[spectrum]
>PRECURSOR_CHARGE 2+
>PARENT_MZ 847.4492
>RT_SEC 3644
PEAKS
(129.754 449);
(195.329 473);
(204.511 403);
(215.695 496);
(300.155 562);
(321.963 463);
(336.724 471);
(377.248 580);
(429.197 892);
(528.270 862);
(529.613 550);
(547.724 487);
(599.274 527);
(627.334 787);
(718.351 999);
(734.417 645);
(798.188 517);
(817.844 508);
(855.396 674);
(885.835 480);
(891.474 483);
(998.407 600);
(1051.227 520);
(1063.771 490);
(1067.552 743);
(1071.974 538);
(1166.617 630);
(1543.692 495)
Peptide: [Formyl]-VTAEVVLVHPGGGSTSR, 0.40; alternatively another sequence or form, 0.60
Observed mass: 1692.884 Da
Ions assigned: 300.155 is b3 | 429.197 is b4 | 528.270 is b5 | 627.334 is b6 | 718.351 is y8 | 855.396 is y9 | 1067.552 is y11 | 1166.617 is y12

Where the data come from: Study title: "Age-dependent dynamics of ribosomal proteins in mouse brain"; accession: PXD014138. The sample comes from Mus musculus. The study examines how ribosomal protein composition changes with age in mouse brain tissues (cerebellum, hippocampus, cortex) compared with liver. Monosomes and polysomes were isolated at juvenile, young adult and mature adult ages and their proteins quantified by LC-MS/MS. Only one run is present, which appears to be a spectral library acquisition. Ribosome-enriched fractions briefly run into 1D SDS gel, reduced (DTT), alkylated (iodoacetamide), in-gel trypsin digested; nano-LC on 500 mm x 75 µm C18 column (Ultimate 3000) with Orbitrap Fusion, DDA and DIA acquisition. Recorded for this sample: strain: CD-1 IGS. Cleavage enzyme: trypsin. The instrument in this experiment was Orbitrap Fusion.